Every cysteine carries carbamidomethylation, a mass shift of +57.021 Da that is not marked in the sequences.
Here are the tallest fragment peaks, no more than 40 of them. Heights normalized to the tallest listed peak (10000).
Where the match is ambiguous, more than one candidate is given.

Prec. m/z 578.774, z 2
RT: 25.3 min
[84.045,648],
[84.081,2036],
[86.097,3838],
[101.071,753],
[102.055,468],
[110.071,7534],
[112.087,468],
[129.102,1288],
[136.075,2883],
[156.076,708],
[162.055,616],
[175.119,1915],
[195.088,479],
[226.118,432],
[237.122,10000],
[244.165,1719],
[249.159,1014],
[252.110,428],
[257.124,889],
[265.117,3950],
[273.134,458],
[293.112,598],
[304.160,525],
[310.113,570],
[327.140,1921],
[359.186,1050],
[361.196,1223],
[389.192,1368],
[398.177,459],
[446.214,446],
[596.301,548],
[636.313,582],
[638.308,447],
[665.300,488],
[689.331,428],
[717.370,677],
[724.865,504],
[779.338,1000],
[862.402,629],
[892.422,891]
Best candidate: TYLNGDHVTH (0.98)
Molecular formula: C50H73N15O17; Share of listed intensity explained: 58%; Cleavages seen: 5 of 9; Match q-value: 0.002; Peptide ends: one end was not made by the enzyme; Residues the ladder does not order: T1-Y2, G5-V8
Interpreted peaks:
156.076,y_1
257.124,y_2
665.300,y_6
779.338,y_7
892.422,y_8
265.117,b_2
237.122,a_2
310.113,internal GDH
86.097,imm L/I
110.071,imm H
136.075,imm Y

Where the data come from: The sample is from Homo sapiens. The study asks how PGAM1 activity is upregulated in tumour cells and shows that PKM2 acts as a histidine kinase that phosphorylates PGAM1 at H11, which requires prior Src-mediated Y119 phosphorylation. The sample: strain: A549; material: cells; extract: PGAM1 immunoprecipitate, in-gel digest. Proteins were subjected to digestion with trypsin. MS/MS on Q Exactive HF, fragmentation by HCD.